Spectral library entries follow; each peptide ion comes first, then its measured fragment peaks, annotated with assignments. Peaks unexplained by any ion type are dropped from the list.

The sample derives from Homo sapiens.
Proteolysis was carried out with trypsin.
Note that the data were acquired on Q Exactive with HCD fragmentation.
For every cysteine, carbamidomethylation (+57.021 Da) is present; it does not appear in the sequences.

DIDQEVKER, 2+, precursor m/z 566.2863
201.123, int 999 (a2)
229.118, int 176 (b2)
286.151, int 207 (y2-H2O)
304.162, int 180 (y2)
386.209, int 152 (y6-NH3(2+))
432.256, int 160 (y3)
531.328, int 231 (y4)
660.369, int 260 (y5)
771.402, int 187 (y6-NH3)
788.435, int 274 (y6)
886.430, int 111 (y7-NH3)
903.449, int 559 (y7)
Estimated probability: 98%